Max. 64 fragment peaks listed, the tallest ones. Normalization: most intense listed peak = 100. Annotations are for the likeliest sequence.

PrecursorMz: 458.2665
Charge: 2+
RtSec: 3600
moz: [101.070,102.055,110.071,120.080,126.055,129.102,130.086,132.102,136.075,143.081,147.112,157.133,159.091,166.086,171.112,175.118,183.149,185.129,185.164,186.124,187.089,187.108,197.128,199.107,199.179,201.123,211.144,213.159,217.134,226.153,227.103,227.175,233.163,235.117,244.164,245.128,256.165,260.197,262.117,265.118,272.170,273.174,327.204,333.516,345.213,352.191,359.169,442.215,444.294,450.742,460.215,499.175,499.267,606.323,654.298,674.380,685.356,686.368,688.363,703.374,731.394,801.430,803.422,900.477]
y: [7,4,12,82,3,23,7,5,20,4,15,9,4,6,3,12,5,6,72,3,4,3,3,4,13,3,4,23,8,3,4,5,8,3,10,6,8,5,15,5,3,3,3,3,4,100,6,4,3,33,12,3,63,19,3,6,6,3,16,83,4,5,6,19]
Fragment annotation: 120.080 F immonium | 129.102 y1-18 | 130.086 y1-17 | 147.112 y1 | 171.112 TP-28 internal | 183.149 LP-28 internal | 185.164 a2 | 199.107 TP internal | 211.144 LP internal | 213.159 b2 | 217.134 PF-28 internal | 226.153 y2-18 | 244.164 y2 | 245.128 PF internal | 327.204 y3-18 | 345.213 y3 | 352.191 y6^2 | 359.169 PFN internal | 460.215 PFNT internal | 606.323 y5 | 703.374 y6
Top hit: VLPFNTPK
Certainty: 0.98
Formula: C44H70N10O11
Mass error: -4.5 ppm
Share of listed intensity explained: 58%
Bonds covered: 5 of 7
From protein: Coiled-coil domain containing 124 (Ccdc124, G3H4B6)
Position in protein: 210-217
Taxon: Cricetulus griseus
Neutral mass: 914.518 Da
Probably mixed in: GGFLPPEEIKER, charge 3, m/z 457.91; its peaks: 175.118 y1 | 262.117 b3 | 674.380 y5 | 803.422 y6 | 900.477 y7

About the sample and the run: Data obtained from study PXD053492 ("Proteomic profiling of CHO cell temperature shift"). Sample origin: Cricetulus griseus. The sample: strain: CHO-K1 (monoclonal antibody producing); material: cells; medium: SFM-II; treatment: temperature shift to 31 °C. The enzyme used for digestion was trypsin. Spectra were recorded on Orbitrap Eclipse using HCD fragmentation.